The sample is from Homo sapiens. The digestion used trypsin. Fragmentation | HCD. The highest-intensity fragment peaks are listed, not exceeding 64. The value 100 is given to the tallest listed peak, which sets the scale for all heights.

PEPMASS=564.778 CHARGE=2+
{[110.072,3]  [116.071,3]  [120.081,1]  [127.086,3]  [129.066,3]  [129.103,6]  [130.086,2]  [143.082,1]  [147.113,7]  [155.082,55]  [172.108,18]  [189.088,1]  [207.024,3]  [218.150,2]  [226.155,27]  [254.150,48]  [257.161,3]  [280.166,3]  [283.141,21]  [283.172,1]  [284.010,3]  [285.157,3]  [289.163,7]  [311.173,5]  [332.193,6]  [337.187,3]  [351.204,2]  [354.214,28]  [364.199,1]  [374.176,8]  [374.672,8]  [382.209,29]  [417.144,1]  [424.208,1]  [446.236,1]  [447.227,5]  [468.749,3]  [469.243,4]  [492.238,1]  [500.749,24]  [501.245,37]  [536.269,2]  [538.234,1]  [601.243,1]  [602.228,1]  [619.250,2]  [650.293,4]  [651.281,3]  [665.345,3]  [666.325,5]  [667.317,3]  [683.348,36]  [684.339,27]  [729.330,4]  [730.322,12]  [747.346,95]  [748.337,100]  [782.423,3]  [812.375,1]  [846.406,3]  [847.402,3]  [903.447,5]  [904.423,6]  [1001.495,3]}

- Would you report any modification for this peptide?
  Yes. To report: oxidation on M8.

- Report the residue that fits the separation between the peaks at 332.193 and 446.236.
  Measured gap 114.043 versus residue mass 114.043: a match to asparagine (N).

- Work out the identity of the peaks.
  {"b(2)": 129.066, "y(1)-H2O": 129.103, "y(1)-NH3": 130.086, "y(1)": 147.113, "int(PGV)": 254.150, "y(2)-H2O": 257.161, "b(4)": 283.141, "int(GVPG)": 311.173, "y(3)": 332.193, "int(PGVP)": 351.204, "a(5)": 354.214, "b(5)-H2O": 364.199, "y(7)²⁺": 374.176, "b(5)": 382.209, "y(4)": 446.236, "y(10)-CH4SO²⁺": 468.749, "y(10)-NH3²⁺": 492.238, "y(10)²⁺": 500.749, "y(11)²⁺": 536.269, "int(PGM(ox)NGQ)": 601.243, "y(6)": 650.293, "y(7)-CH4SO": 683.348, "y(7)-NH3": 730.322, "y(7)": 747.346}

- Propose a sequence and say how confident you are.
  #1 GAPGVPGM(ox)NGQK	0.99

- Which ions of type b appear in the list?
  b2, b4 and b5.

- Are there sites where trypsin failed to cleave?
  No.